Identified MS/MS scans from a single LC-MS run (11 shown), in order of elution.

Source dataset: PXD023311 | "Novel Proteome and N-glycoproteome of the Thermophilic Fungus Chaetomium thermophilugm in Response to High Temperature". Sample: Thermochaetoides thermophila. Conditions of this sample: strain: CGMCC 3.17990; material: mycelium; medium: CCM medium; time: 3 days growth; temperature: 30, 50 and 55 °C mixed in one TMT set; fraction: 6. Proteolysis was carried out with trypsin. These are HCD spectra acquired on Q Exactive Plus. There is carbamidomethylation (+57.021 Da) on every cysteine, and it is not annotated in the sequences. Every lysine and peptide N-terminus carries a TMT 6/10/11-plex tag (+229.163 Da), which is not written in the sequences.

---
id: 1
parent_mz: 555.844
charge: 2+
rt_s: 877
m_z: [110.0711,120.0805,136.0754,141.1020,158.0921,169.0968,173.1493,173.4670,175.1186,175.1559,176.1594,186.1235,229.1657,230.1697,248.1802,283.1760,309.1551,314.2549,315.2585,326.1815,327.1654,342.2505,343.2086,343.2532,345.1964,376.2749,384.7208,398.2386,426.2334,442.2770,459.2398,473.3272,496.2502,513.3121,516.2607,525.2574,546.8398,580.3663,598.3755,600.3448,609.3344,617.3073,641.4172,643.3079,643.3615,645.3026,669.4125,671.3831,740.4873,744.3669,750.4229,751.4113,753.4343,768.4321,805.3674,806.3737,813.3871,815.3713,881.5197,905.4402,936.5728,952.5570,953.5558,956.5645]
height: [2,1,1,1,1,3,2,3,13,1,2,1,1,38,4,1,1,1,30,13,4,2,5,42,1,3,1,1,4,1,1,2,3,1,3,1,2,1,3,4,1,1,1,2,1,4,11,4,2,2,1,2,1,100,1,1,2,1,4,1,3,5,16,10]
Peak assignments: 175.1186: y1 +R | 343.2086: y3 +PA | 442.2770: y4 +V | 513.3121: y5 +A | 600.3448: y6 +S | 671.3831: y7 +A | 768.4321: y8 +P | 384.7208: y8++ | 343.2532: b1 +I | 598.3755: b4 +PAS | 669.4125: b5 +A | 936.5728: b8 +VPA | 158.0921: y1-NH3 | 326.1815: y3-NH3 | 750.4229: y8-H2O | 751.4113: y8-NH3 | 580.3663: b4-H2O | 315.2585: a1 | 641.4172: a5 | 546.8398: prec-H2O++ | 141.1020: int. PA-CO | 169.0968: int. PA | 327.1654: int. PASA | 426.2334: int. PASAV | 230.1697: whole tag
Candidates, best first:
#1 IPASAVPAR [0.99]
Bonds covered: 7 of 8
Protein: Pumilio domain-containing protein (CTHT_0002090, G0RZ87)
Residues the ladder does not order: P7-A8

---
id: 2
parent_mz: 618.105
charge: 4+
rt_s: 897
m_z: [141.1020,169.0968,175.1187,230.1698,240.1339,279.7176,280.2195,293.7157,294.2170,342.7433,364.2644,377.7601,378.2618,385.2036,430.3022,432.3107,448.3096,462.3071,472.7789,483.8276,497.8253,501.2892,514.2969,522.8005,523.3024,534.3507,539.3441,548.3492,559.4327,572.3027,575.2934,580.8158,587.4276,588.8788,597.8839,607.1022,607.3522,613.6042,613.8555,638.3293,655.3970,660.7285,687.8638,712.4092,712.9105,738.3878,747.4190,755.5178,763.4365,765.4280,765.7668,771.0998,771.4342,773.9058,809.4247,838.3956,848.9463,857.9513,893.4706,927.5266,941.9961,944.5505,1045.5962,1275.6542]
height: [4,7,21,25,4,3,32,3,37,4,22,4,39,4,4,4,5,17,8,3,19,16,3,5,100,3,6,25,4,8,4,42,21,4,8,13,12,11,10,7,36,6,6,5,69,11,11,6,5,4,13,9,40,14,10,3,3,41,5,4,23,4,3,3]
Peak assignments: 175.1187: y1 +R | 944.5505: y5 | 472.7789: y5++ | 1045.5962: y6 +T | 523.3024: y6++ | 580.8158: y7++ +D | 1275.6542: y8 +D | 638.3293: y8++ | 687.8638: y9++ +V | 738.3878: y10++ +T | 773.9058: y11++ +A | 809.4247: y12++ +A | 857.9513: y13++ +P | 572.3027: y13+++ | 893.4706: y14++ +A | 941.9961: y15++ +P | 587.4276: b1 +K | 294.2170: b1++ | 342.7433: b2++ +P | 755.5178: b3 +A | 378.2618: b3++ | 462.3071: b5++ +PA | 497.8253: b6++ +A | 548.3492: b7++ +T | 597.8839: b8++ +V | 655.3970: b9++ +D | 712.9105: b10++ +D | 763.4365: b11++ +T | 660.7285: b13+++ +PK | 765.7668: b15+++ +WE | 927.5266: y5-NH3 | 514.2969: y6-H2O++ | 848.9463: y13-H2O++ | 539.3441: b7-H2O++ | 588.8788: b8-H2O++ | 559.4327: a1 | 613.6042: prec-H2O++++ | 613.8555: prec-NH3++++ | 141.1020: int. PA-CO | 169.0968: int. PA | 240.1339: int. APA | 230.1698: whole tag
Candidates, best first:
#1 KPAPAATVDDTPKWER [0.99]
Bonds covered: 13 of 15
Protein: Major facilitator superfamily (MFS) profile domain-containing protein (CTHT_0057310, G0SCI1)
Residues the ladder does not order: P12-K13, W14-E15

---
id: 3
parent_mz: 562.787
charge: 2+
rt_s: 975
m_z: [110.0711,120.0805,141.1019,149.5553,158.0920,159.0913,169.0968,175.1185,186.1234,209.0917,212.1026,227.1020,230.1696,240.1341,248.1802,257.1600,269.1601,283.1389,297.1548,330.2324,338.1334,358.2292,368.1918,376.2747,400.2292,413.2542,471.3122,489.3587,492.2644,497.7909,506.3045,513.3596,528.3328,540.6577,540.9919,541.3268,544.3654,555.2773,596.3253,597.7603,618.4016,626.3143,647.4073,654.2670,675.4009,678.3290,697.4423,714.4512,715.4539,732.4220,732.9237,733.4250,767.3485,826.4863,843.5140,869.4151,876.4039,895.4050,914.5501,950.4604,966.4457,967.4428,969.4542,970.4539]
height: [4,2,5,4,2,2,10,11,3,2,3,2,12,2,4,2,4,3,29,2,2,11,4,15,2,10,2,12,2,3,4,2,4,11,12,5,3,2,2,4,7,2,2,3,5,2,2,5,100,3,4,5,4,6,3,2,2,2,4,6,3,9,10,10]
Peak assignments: 175.1185: y1 +R | 654.2670: y5 | 767.3485: y6 +L | 358.2292: b1 +Q | 471.3122: b2 +L | 528.3328: b3 +G | 675.4009: b4 +F | 950.4604: b6 +CD | 158.0920: y1-NH3 | 330.2324: a1 | 647.4073: a4 | 120.0805: imm. F | 230.1696: whole tag
Candidates, best first:
#1 QLGFCDR [0.90]
Bonds covered: 5 of 6
Protein: Pyrimidine-specific carbamoyl phosphate synthase-aspartate carbamoyl transferase (CTHT_0032600, G0S583)
Residues the ladder does not order: C5-D6

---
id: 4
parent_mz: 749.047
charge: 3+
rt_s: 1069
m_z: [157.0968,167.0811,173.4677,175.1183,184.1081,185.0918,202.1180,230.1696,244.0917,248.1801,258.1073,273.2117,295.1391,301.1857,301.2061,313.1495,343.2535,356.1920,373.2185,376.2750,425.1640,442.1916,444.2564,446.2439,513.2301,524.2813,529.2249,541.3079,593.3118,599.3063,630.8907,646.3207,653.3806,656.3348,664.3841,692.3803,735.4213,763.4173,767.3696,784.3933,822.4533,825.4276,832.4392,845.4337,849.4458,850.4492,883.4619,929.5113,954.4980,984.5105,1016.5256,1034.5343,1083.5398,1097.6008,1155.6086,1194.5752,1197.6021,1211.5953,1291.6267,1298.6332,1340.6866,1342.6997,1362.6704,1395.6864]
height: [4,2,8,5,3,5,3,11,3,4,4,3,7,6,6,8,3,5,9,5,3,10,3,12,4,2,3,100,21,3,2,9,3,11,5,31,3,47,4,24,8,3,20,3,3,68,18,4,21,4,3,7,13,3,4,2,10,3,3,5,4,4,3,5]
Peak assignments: 175.1183: y1 +R | 373.2185: y3 +PT | 444.2564: y4 +A | 541.3079: y5 +P | 656.3348: y6 +D | 784.3933: y7 +Q | 883.4619: y8 +V | 954.4980: y9 +A | 1083.5398: y10 +E | 1211.5953: y11 +Q | 1298.6332: y12 +S | 1395.6864: y13 +P | 446.2439: b2 +TD | 593.3118: b3 +F | 692.3803: b4 +V | 763.4173: b5 +A | 850.4492: b6 +S | 1034.5343: b8 +PS | 1291.6267: b10 +QE | 1362.6704: b11 +A | 356.1920: y3-NH3 | 524.2813: y5-NH3 | 767.3696: y7-NH3 | 1194.5752: y11-NH3 | 832.4392: b6-H2O | 1016.5256: b8-H2O | 664.3841: a4 | 735.4213: a5 | 822.4533: a6 | 157.0968: int. SP-CO | 167.0811: int. SP-H2O | 185.0918: int. SP | 244.0917: int. QD | 258.1073: int. QE | 295.1391: int. PSQ-H2O | 313.1495: int. PSQ | 442.1916: int. PSQE | 513.2301: int. PSQEA | 230.1696: whole tag
Candidates, best first:
#1 TDFVASPSQEAVQDPAPTR [0.99]
Bonds covered: 16 of 18
Protein: Uncharacterized protein (CTHT_0061270, G0SF96)
Residues the ladder does not order: T1-D2, P17-T18

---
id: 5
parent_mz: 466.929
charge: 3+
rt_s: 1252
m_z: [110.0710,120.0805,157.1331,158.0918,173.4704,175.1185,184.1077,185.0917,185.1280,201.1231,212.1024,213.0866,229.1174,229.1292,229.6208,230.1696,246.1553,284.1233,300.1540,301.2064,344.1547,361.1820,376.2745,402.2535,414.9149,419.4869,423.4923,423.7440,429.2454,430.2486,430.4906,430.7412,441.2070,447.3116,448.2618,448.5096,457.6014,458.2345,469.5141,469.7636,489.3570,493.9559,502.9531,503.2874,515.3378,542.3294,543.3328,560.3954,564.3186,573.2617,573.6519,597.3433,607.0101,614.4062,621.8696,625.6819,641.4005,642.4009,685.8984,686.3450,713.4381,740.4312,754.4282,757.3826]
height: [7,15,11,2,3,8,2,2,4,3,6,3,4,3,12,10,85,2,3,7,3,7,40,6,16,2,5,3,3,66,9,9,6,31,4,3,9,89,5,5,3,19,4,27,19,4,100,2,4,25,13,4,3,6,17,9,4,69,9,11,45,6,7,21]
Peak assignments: 175.1185: y1 +R | 246.1553: y2 +A | 361.1820: y3 +D | 458.2345: y4 +P | 229.6208: y4++ | 573.2617: y5 +D | 686.3450: y6 +I | 757.3826: y7 +A | 301.2064: b1 +A | 430.2486: b2 +E | 543.3328: b3 +I | 642.4009: b4 +V | 713.4381: b5 +A | 158.0918: y1-NH3 | 229.1292: y2-NH3 | 344.1547: y3-NH3 | 441.2070: y4-NH3 | 402.2535: a2 | 515.3378: a3 | 614.4062: a4 | 157.1331: int. AI-CO | 185.0917: int. DP-CO | 185.1280: int. AI | 201.1231: int. ID-CO | 213.0866: int. DP | 229.1174: int. ID | 284.1233: int. PDA | 300.1540: int. AID | 230.1696: whole tag
Candidates, best first:
#1 AEIVAIDPDAR [0.99]
Bonds covered: 10 of 10
Protein: Alpha-mannosidase (CTHT_0067100, G0SGP6)
Residues the ladder does not order: none

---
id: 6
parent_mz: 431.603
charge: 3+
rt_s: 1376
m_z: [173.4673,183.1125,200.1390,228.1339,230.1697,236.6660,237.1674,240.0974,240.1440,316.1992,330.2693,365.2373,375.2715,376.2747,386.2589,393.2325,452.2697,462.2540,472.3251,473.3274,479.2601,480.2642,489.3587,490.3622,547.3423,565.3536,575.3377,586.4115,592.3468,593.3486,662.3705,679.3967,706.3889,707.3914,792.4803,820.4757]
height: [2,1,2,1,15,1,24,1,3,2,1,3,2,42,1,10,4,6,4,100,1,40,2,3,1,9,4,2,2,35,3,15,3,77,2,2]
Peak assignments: 376.2747: y1 +K | 473.3274: y2 +P | 237.1674: y2++ | 586.4115: y3 +L | 393.2325: b1 +Y | 480.2642: b2 +S | 593.3486: b3 +L | 707.3914: b4 +N | 820.4757: b5 +L | 462.2540: b2-H2O | 575.3377: b3-H2O | 365.2373: a1 | 452.2697: a2 | 565.3536: a3 | 679.3967: a4 | 792.4803: a5 | 200.1390: int. LN-CO | 228.1339: int. LN | 230.1697: whole tag
Candidates, best first:
#1 YSLNLPK [0.99]
Bonds covered: 6 of 6
Protein: 3-isopropylmalate dehydrogenase (CTHT_0023800, G0S522)
Residues the ladder does not order: none

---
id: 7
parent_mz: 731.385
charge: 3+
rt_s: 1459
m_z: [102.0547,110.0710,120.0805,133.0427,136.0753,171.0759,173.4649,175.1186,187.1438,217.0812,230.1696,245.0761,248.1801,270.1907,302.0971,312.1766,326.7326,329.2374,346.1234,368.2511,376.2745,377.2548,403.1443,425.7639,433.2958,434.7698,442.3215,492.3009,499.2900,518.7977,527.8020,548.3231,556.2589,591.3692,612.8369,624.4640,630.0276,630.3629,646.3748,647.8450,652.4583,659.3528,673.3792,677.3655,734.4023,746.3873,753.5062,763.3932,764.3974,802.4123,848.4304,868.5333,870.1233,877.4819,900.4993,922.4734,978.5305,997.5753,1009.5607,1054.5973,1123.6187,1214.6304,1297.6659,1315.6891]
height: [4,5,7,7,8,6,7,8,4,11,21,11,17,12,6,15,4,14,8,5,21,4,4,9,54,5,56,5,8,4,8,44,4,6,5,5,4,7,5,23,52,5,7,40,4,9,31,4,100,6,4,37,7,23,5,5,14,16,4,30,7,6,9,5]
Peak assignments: 376.2745: y1 +K | 433.2958: y2 +G | 548.3231: y3 +D | 677.3655: y4 +E | 764.3974: y5 +S | 877.4819: y6 +L | 978.5305: y7 +T | 329.2374: b1 +V | 442.3215: b2 +I | 652.4583: b4 +PI | 753.5062: b5 +T | 868.5333: b6 +D | 997.5753: b7 +E | 1054.5973: b8 +G | 1214.6304: b9 +C | 659.3528: y4-H2O | 746.3873: y5-H2O | 1297.6659: b10-H2O | 624.4640: a4 | 217.0812: int. TD | 245.0761: int. DE | 302.0971: int. DEG | 346.1234: int. TDE | 403.1443: int. TDEG | 556.2589: int. PITDE | 102.0547: imm. E | 133.0427: imm. C(cam) | 230.1696: whole tag
Candidates, best first:
#1 VIPITDEGCTLSEDGK [0.99]
Bonds covered: 14 of 15
Protein: Putative phosphate metabolism protein (CTHT_0037950, G0S887)
Residues the ladder does not order: P3-I4

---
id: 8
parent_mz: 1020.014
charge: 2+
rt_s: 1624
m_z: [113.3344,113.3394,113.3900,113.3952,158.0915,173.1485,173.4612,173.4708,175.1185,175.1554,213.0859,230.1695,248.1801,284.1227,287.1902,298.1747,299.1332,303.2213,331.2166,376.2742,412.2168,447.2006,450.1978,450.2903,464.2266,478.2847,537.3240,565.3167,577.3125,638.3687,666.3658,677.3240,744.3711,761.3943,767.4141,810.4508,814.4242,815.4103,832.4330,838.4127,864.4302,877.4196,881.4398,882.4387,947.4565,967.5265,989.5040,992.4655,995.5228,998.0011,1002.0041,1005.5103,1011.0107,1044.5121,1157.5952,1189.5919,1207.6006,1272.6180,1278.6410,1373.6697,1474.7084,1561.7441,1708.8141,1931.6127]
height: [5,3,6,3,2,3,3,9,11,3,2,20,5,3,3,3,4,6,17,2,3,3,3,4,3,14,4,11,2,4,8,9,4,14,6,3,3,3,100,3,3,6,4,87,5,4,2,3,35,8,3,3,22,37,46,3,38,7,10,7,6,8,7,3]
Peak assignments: 175.1185: y1 +R | 464.2266: y4 +MSA | 577.3125: y5 +I | 761.3943: y7 +PS | 832.4330: y8 +A | 947.4565: y9 +D | 1044.5121: y10 +P | 1157.5952: y11 +L | 1272.6180: y12 +D | 1373.6697: y13 +T | 1474.7084: y14 +T | 1561.7441: y15 +S | 1708.8141: y16 +F | 331.2166: b1 +T | 478.2847: b2 +F | 565.3167: b3 +S | 666.3658: b4 +T | 767.4141: b5 +T | 882.4387: b6 +D | 995.5228: b7 +L | 1207.6006: b9 +PD | 1278.6410: b10 +A | 158.0915: y1-NH3 | 447.2006: y4-NH3 | 744.3711: y7-NH3 | 814.4242: y8-H2O | 815.4103: y8-NH3 | 864.4302: b6-H2O | 1189.5919: b9-H2O | 303.2213: a1 | 450.2903: a2 | 537.3240: a3 | 638.3687: a4 | 967.5265: a7 | 1011.0107: prec-H2O++ | 213.0859: int. PD | 284.1227: int. PDA | 298.1747: int. PSI | 230.1695: whole tag
Candidates, best first:
#1 TFSTTDLPDAPSIMSAR [0.99]
Bonds covered: 13 of 16
Protein: Gamma-butyrobetaine hydroxylase-like protein (CTHT_0019990, G0S378)
Residues the ladder does not order: P11-S12, M14-A16

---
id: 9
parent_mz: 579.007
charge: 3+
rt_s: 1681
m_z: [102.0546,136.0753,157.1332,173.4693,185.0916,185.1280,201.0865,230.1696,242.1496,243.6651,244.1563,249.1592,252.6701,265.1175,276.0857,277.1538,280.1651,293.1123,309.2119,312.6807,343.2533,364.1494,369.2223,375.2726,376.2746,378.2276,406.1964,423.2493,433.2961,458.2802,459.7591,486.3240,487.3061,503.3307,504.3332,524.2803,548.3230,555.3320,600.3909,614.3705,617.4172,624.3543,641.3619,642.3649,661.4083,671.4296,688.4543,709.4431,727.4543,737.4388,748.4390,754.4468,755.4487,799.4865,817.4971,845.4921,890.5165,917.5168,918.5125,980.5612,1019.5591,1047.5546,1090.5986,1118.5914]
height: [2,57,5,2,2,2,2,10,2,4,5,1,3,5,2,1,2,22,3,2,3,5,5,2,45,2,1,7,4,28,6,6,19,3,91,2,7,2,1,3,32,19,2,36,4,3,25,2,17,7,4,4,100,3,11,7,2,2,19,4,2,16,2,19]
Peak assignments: 376.2746: y1 +K | 504.3332: y2 +Q | 252.6701: y2++ | 617.4172: y3 +I | 309.2119: y3++ | 688.4543: y4 +A | 817.4971: y5 +E | 980.5612: y6 +Y | 343.2533: b1 +L | 458.2802: b2 +D | 555.3320: b3 +P | 642.3649: b4 +S | 755.4487: b5 +I | 918.5125: b6 +Y | 1047.5546: b7 +E | 1118.5914: b8 +A | 486.3240: y2-H2O | 487.3061: y2-NH3 | 244.1563: y2-NH3++ | 600.3909: y3-NH3 | 671.4296: y4-NH3 | 799.4865: y5-H2O | 624.3543: b4-H2O | 737.4388: b5-H2O | 614.3705: a4 | 727.4543: a5 | 890.5165: a6 | 1019.5591: a7 | 1090.5986: a8 | 157.1332: int. AI-CO | 185.0916: int. PS | 185.1280: int. AI | 201.0865: int. EA | 242.1496: int. IQ | 249.1592: int. IY-CO | 265.1175: int. YE-CO | 277.1538: int. IY | 293.1123: int. YE | 364.1494: int. YEA | 406.1964: int. IYE | 102.0546: imm. E | 136.0753: imm. Y | 230.1696: whole tag
Candidates, best first:
#1 LDPSIYEAIQK [0.99]
Bonds covered: 10 of 10
Protein: RuvB-like helicase (CTHT_0006820, G0RYI5)
Residues the ladder does not order: none

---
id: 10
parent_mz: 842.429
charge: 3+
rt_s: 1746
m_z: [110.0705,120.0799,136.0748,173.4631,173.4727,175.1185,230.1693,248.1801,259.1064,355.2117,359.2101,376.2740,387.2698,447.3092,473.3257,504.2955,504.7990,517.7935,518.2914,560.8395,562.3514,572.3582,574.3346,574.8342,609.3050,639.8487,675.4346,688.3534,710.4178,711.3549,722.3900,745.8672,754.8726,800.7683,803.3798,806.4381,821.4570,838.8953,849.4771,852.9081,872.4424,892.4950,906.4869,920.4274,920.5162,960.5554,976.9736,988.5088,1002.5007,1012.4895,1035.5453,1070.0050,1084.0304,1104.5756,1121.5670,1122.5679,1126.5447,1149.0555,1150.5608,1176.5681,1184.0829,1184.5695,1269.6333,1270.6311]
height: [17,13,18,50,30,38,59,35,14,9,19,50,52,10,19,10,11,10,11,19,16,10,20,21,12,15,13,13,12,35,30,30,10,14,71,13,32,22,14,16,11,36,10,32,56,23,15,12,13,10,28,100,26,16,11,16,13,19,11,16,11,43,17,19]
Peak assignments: 175.1185: y1 +R | 387.2698: y3 +LV | 849.4771: y7 | 920.5162: y8 +A | 1035.5453: y9 +D | 1150.5608: y10 +D | 711.3549: y12++ +RD | 852.9081: y15++ +APD | 1002.5007: y18++ +SLV | 1084.0304: y19++ +Y | 359.2101: b1 +E | 609.3050: b3 +YS | 722.3900: b4 +L | 821.4570: b5 +V | 892.4950: b6 +A | 1104.5756: b8 +PD | 688.3534: b10++ +RD | 745.8672: b11++ +D | 803.3798: b12++ +D | 838.8953: b13++ +A | 920.4274: b14++ +Y | 976.9736: b15++ +L | 1012.4895: b16++ +A | 1070.0050: b17++ +D | 1126.5447: b18++ +L | 136.0748: imm. Y | 230.1693: whole tag
Candidates, best first:
#1 EYSLVAPDRDDDAYLADLVR [0.99]
Bonds covered: 17 of 19
Protein: Uncharacterized protein (CTHT_0013560, G0S1G9)
Residues the ladder does not order: P7-D8, R9-D10

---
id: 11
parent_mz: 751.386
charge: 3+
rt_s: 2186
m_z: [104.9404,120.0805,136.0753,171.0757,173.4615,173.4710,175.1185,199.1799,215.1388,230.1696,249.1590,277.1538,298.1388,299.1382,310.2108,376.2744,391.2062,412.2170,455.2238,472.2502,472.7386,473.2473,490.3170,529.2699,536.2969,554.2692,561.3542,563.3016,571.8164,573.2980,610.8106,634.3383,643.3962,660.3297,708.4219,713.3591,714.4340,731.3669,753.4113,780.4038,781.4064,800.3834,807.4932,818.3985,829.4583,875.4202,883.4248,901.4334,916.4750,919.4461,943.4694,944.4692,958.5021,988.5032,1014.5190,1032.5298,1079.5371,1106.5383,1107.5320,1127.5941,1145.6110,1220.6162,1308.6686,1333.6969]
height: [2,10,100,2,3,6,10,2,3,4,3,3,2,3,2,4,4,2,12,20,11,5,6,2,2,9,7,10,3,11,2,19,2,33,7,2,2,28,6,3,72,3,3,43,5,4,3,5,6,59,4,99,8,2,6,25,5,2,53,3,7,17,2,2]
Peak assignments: 175.1185: y1 +R | 472.2502: y4 +PAE | 573.2980: y5 +T | 660.3297: y6 +S | 731.3669: y7 +A | 818.3985: y8 +S | 919.4461: y9 +T | 1032.5298: y10 +L | 1145.6110: y11 +L | 1308.6686: y12 +Y | 563.3016: b3 +AFD | 634.3383: b4 +A | 781.4064: b5 +F | 944.4692: b6 +Y | 1107.5320: b7 +Y | 1220.6162: b8 +L | 1333.6969: b9 +L | 455.2238: y4-NH3 | 713.3591: y7-H2O | 800.3834: y8-H2O | 901.4334: y9-H2O | 1014.5190: y10-H2O | 1127.5941: y11-H2O | 753.4113: a5 | 916.4750: a6 | 1079.5371: a7 | 215.1388: int. LT | 249.1590: int. YL-CO | 277.1538: int. YL | 298.1388: int. PAE | 120.0805: imm. F | 136.0753: imm. Y | 230.1696: whole tag
Candidates, best first:
#1 AFDAFYYLLTSASTPAER [0.99]
Bonds covered: 13 of 17
Protein: chitin synthase (CTHT_0030060, G0S3N8)
Residues the ladder does not order: A1-D3, P15-E17